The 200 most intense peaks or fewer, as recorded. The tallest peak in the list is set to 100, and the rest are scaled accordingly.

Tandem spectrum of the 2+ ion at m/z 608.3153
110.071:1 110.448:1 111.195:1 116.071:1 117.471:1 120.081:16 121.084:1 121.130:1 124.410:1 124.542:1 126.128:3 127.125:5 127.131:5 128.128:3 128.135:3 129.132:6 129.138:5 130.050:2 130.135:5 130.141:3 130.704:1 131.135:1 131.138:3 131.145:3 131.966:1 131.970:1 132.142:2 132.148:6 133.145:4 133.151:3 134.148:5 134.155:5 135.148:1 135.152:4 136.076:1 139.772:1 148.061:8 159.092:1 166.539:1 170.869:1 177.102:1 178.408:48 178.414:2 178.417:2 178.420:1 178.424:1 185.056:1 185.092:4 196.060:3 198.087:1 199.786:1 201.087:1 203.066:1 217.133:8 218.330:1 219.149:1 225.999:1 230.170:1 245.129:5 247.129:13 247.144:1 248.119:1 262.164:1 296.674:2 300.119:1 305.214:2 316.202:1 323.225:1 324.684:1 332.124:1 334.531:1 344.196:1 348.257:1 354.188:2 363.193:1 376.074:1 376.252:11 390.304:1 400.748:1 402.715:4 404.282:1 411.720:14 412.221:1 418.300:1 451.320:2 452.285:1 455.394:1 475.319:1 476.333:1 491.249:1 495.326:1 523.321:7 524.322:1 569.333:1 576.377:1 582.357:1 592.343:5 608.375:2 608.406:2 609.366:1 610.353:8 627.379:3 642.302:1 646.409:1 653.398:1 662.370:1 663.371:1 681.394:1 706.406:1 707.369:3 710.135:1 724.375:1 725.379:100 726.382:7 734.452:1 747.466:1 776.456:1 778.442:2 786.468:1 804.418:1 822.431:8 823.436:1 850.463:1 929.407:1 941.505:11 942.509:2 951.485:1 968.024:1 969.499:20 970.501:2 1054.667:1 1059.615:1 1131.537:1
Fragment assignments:
- immonium F, 120.08
- immonium F M+1, 121.08
- tag reporter, 126.13
- tag reporter, 127.13
- tag reporter, 127.13
- tag reporter, 128.13
- tag reporter, 128.14
- tag reporter, 129.13
- tag reporter, 129.14
- y(1)-H2O, 130.05
- tag reporter, 130.14
- tag reporter, 130.14
- tag reporter, 131.14
- tag reporter, 131.14
- tag reporter, 131.15
- tag reporter, 132.14
- tag reporter, 132.15
- tag reporter, 133.15
- tag reporter, 133.15
- tag reporter, 134.15
- tag reporter, 134.16
- tag reporter, 135.15
- tag reporter, 135.15
- y(1), 148.06
- internal SD-H2O, 185.06
- internal SD, 203.07
- internal PF-CO, 217.13
- internal FV-CO, 219.15
- internal PF, 245.13
- y(2), 247.13
- internal FV, 247.14
- internal SDP, 300.12
- tag ion, 305.21
- internal PFV, 344.20
- a(1), 348.26
- b(1), 376.25
- y(4), 491.25
- a(2), 495.33
- b(2), 523.32
- b(2) M+1, 524.32
- a(3), 582.36
- b(3)-H2O, 592.34
- b(3), 610.35
- b(4)-H2O, 707.37
- b(4), 725.38
- b(4) M+1, 726.38
- b(5)-H2O, 804.42
- b(5), 822.43
- b(5) M+1, 823.44
- a(6), 941.51
- a(6) M+1, 942.51
- b(6)-H2O, 951.49
- b(6), 969.50
- b(6) M+1, 970.50
Possible identities:
1. [TMTpro]-AFSDPFVE, probability 99%
Calculated monoisotopic mass: 1214.6144 Da; Share of listed intensity explained: 71%; Backbone bonds with an ion: 7 of 7; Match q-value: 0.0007; Protein: Heat shock 70 kDa protein 4 (HSPA4, P34932); Protein's organism: Homo sapiens; Neutral mass: 1214.616 Da; Residues whose order the peaks leave open: none

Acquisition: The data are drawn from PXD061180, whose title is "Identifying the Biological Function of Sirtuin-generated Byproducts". The material is from Homo sapiens. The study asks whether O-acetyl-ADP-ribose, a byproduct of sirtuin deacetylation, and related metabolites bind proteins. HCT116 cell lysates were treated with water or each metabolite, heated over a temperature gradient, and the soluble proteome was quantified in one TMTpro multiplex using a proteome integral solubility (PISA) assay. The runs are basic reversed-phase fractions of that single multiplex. Sample details: strain: HCT116; material: cell lysate; extract: soluble fraction after 48-58 °C heat gradient; multiplexed treatments: water control, O-acetyl-ADP-ribose, ADP-ribose, nicotinamide, NAD, AMP (1 mM each). Protein digestion was performed with trypsin. Fragment spectra were generated by HCD and measured on Orbitrap Fusion Lumos.